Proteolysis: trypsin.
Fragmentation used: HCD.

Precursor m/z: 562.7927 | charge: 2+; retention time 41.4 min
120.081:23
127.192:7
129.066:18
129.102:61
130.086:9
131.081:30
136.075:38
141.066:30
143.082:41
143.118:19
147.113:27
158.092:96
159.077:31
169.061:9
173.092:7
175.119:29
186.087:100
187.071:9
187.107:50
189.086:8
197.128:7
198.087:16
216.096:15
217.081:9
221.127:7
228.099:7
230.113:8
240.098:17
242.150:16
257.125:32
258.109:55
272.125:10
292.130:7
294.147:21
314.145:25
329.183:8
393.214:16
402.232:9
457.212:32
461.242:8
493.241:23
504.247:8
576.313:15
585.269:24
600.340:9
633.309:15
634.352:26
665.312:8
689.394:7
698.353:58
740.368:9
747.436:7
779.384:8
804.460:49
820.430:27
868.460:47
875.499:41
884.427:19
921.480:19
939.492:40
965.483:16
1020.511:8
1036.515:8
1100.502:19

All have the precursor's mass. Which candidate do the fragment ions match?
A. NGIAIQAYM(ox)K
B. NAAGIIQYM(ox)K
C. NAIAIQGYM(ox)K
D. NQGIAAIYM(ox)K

Best fit: B
The number of matched b and y ions is 3 for A, 10 for B, 5 for C and 3 for D.

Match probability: 99%
Fragment ions:
129.102: y1-H2O
130.086: y1-NH3
136.075: Imm-Y
147.113: y1
158.092: a2
169.061: b2-NH3
186.087: b2
240.098: b3-NH3
242.150: internal AGI
257.125: b3
294.147: y2
314.145: b4
393.214: y3-CH4SO
457.212: y3
585.269: y4
634.352: y5-CH4SO
698.353: y5
747.436: y6-CH4SO
804.460: y7-CH4SO
868.460: y7
875.499: y8-CH4SO
939.492: y8